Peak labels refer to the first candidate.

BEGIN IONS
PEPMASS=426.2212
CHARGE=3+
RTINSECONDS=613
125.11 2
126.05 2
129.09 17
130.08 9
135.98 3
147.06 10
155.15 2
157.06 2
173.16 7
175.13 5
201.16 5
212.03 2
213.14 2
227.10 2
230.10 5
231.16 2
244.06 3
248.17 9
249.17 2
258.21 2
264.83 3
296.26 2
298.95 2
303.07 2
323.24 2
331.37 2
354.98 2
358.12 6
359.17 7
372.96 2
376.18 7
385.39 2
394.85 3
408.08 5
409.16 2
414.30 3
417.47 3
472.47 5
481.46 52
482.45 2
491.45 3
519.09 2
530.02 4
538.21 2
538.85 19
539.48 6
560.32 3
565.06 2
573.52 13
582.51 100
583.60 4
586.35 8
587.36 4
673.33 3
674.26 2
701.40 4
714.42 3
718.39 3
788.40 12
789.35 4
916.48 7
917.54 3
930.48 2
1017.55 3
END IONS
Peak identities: 147.06 [y(1)], 248.17 [y(2)], 376.18 [y(3)], 718.39 [y(6)], 481.46 [y(8)^2], 538.85 [y(9)^2], 582.51 [y(10)^2], 201.16 [b(2)], 673.33 [b(6)], 129.09 [y(1)-18], 230.10 [y(2)-18], 573.52 [y(10)-18^2], 173.16 [a(2)]
Interpretation: LSDSRNIDQTK [99%]
Molecular formula: C51H89N17O21
Monoisotopic mass: 1275.6419 Da
Precursor error: -0.1 ppm
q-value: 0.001
Measured neutral mass: 1275.642 Da

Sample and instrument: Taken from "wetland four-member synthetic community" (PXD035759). Sample details: organism: Ruminiclostridium cellulolyticum + Desulfovibrio vulgaris + Methanospirillum hungatei + Methanosaeta concilii; strain: H10 + Hildenborough + JF-1 + GP6; material: cells (quad-culture cell pellet); medium: modified VM medium with 10 g/L cellulose. Protein cleavage by trypsin. The peptide ions were fragmented by HCD; the mass spectrometer was LTQ Orbitrap Elite. Expect fragment mass errors of up to 0.5 m/z.